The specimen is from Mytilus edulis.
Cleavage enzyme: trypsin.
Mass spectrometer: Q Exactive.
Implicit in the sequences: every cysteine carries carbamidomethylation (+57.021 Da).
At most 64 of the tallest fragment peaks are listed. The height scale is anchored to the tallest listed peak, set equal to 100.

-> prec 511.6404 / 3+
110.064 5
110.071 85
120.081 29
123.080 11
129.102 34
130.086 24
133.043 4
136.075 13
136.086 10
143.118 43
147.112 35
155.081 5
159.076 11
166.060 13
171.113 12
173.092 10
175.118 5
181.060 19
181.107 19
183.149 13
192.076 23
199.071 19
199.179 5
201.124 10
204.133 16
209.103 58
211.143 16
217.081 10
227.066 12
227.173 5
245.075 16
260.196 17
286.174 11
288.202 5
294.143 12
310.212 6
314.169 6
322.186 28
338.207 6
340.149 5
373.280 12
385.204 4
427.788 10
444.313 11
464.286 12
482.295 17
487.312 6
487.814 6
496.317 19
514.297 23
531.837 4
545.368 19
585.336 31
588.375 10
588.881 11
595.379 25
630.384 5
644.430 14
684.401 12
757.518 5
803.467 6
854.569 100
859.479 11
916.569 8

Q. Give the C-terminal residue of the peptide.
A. Lysine, symbol K.

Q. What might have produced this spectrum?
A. EDLLAHPLVTALLK
Certainty: secure, 99%

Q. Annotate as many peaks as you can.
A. {"854.569": "y8", "110.071": "immonium H", "147.112": "y1", "129.102": "y1-H2O", "322.186": "int(LAH)", "595.379": "int(PLVTAL)", "130.086": "y1-NH3", "545.368": "y5", "496.317": "y9(2+)", "260.196": "y2", "482.295": "int(PLVTA)", "245.075": "b2", "644.430": "y6", "373.280": "y3", "227.066": "b2-H2O", "286.174": "int(TAL)", "588.881": "y11(2+) 13C", "444.313": "y4", "588.375": "y11(2+)", "427.788": "y8(2+)", "217.081": "a2", "487.814": "y9-H2O(2+) 13C", "310.212": "int(PLV)", "487.312": "y9-H2O(2+)", "340.149": "b3-H2O", "757.518": "y7", "531.837": "y10(2+)"}

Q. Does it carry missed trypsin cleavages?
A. None.

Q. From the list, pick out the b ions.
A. b2.